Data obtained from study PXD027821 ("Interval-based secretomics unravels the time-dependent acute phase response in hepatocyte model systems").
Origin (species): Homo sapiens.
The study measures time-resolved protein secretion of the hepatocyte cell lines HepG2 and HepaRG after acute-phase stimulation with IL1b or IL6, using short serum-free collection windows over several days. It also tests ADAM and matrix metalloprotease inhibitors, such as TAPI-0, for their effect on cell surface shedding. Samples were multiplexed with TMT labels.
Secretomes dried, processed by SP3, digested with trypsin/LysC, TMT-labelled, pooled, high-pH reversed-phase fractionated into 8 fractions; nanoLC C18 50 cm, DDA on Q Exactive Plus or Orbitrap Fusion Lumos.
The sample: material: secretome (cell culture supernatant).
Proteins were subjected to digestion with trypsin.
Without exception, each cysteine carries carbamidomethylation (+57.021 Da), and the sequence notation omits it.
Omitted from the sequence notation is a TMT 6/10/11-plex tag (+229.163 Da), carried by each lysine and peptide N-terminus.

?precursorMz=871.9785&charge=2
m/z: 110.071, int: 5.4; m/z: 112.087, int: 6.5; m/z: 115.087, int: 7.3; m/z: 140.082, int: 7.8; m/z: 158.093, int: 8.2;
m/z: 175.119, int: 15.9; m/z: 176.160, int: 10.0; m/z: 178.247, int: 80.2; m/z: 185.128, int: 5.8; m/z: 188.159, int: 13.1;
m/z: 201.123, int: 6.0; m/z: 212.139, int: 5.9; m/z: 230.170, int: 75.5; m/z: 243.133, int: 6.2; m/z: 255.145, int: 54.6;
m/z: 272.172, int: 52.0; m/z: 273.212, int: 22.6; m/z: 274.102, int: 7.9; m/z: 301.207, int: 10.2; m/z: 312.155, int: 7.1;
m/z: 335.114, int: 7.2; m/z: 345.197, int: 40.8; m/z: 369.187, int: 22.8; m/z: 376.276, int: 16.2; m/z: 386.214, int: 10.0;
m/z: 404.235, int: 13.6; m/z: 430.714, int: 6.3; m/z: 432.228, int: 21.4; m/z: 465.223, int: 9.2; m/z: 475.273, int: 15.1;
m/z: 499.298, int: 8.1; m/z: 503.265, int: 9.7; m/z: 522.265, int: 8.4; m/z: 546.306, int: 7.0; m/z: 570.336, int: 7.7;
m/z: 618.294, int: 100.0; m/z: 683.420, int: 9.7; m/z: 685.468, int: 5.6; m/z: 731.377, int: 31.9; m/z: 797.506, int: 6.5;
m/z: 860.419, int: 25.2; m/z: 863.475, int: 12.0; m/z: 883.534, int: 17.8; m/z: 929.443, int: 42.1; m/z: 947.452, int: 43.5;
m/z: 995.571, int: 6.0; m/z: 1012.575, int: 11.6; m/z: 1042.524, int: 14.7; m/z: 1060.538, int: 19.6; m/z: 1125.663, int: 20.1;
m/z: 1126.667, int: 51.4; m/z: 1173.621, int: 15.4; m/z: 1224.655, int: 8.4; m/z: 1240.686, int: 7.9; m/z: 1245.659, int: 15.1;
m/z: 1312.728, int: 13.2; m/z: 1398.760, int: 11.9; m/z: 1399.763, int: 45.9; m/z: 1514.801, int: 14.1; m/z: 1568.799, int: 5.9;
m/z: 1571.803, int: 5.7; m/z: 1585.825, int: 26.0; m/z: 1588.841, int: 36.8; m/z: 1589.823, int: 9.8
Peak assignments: [(175.119, "y1+"), (272.172, "y2+"), (386.214, "y3+"), (499.298, "y4+"), (570.336, "y5+"), (683.420, "y6+"), (883.534, "y8+"), (1012.575, "y9+"), (1125.663, "y10+"), (1240.686, "y11+"), (1398.760, "y13+"), (345.197, "b1+"), (432.228, "b2+"), (503.265, "b3+"), (618.294, "b4+"), (731.377, "b5+"), (860.419, "b6+"), (947.452, "b7+"), (1060.538, "b8+"), (1173.621, "b9+"), (158.093, "y1-NH3+"), (255.145, "y2-NH3+"), (369.187, "y3-NH3+"), (929.443, "b7-H2O+"), (1042.524, "b8-H2O+"), (404.235, "a2+"), (475.273, "a3+"), (185.128, "LA internal"), (201.123, "SI internal"), (243.133, "IE internal"), (274.102, "SAD internal"), (112.087, "imm. R-NH3"), (230.170, "cleaved tag")]
Likeliest peptide: DSADIESILALNPR
Estimated confidence: 0.99
Modified residues: only the fixed ones; Molecular formula: C72[13C]4H128N19[15N]O26; Calculated mass: 1741.9413 Da; Precursor mass error: +0.6 ppm; Explained intensity: 61%; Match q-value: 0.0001; Source protein: Dihydropyrimidine dehydrogenase [NADP(+)] (DPYD, Q12882); Residues the ladder does not order: none